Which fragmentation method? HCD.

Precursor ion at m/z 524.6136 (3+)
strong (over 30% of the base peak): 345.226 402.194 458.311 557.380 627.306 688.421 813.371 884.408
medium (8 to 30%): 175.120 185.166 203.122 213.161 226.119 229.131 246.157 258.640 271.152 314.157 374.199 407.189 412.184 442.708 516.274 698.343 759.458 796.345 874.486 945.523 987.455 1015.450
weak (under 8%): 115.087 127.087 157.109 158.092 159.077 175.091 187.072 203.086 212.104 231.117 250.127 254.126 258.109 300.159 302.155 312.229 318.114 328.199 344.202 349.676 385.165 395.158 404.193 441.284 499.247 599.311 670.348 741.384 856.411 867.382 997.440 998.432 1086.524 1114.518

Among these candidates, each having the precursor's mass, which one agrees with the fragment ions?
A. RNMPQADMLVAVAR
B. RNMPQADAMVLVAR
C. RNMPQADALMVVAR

Final answer: B, RNMPQADAMVLVAR.

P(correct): 0.99
Peak assignments: y1-H2O at 157.109, y1-NH3 at 158.092, internal AD-CO at 159.077, internal AM-CO at 175.091, y1 at 175.120, internal VL-CO at 185.166, internal AD at 187.072, internal AM at 203.086, internal MV-CO at 203.122, internal VL at 213.161, internal PQ at 226.119, y2-NH3 at 229.131, internal MV at 231.117, y2 at 246.157, b4++ at 250.127, b2-NH3 at 254.126, internal ADA at 258.109, b2 at 271.152, internal AMV at 302.155, internal VLV at 312.229, b5++ at 314.157, internal DAM at 318.114, y3-NH3 at 328.199, internal MVL at 344.202, y3 at 345.226, b6++ at 349.676, a3 at 374.199, b3-NH3 at 385.165, b3 at 402.194, b7++ at 407.189, internal PQAD at 412.184, y4-NH3 at 441.284, b8++ at 442.708, y4 at 458.311, b4 at 499.247, y5 at 557.380, a5 at 599.311, b5 at 627.306, a6 at 670.348, y6 at 688.421, b6 at 698.343, y7 at 759.458, b7-NH3 at 796.345, b7 at 813.371, a8 at 856.411, b8-NH3 at 867.382, y8 at 874.486, b8 at 884.408, y9 at 945.523, a9 at 987.455, b9-H2O at 997.440, b9-NH3 at 998.432, b9 at 1015.450, a10 at 1086.524, b10 at 1114.518